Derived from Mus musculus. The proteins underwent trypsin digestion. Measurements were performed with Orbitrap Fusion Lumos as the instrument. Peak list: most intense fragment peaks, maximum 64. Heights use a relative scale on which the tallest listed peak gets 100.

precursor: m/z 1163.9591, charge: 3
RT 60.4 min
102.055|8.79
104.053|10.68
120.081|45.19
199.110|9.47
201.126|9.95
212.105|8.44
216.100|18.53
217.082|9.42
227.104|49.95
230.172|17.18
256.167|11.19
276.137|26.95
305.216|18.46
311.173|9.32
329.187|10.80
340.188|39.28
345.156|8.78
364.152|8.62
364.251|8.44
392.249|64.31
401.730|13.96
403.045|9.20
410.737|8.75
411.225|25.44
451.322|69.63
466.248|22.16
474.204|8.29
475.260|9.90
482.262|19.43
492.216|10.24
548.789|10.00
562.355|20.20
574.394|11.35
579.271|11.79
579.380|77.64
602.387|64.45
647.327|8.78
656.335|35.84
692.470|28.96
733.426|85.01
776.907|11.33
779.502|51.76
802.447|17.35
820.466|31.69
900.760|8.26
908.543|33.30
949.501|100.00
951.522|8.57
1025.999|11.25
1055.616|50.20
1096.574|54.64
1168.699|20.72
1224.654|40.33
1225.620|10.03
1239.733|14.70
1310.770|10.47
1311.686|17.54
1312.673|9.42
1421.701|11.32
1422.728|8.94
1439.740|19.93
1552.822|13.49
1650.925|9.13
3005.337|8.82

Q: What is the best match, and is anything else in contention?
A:
1) (+304.21)-SPLMSEFQSQISSNPELAAIFESIQK(+304.21) - 99%

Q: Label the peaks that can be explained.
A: 102.055 is E immonium, 104.053 is M immonium, 120.081 is F immonium, 199.110 is internal-PE-CO, 201.126 is internal-IS, 212.105 is internal-NP, 216.100 is internal-QS, 217.082 is internal-SE, 227.104 is internal-PE, 256.167 is internal-LAA, 276.137 is internal-FQ, 305.216 is intact tag, 311.173 is internal-SQI-H2O, 329.187 is internal-SQI, 340.188 is internal-PEL, 364.152 is internal-SEF, 364.251 is a1, 392.249 is b1, 411.225 is internal-PELA, 451.322 is y1, 482.262 is internal-PELAA, 562.355 is y2-NH3, 574.394 is a3, 579.380 is y2, 602.387 is b3, 692.470 is y3, 733.426 is b4, 779.502 is y4, 802.447 is b5-H2O, 820.466 is b5, 908.543 is y5, 949.501 is b6, 1055.616 is y6, 1096.574 is b7, 1168.699 is y7, 1224.654 is b8, 1239.733 is y8, 1310.770 is y9, 1311.686 is b9, 1421.701 is b10-H2O, 1439.740 is b10, 1552.822 is b11

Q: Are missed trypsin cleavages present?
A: No.

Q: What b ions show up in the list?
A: b1, b3, b4, b5, b6, b7, b8, b9, b10 and b11.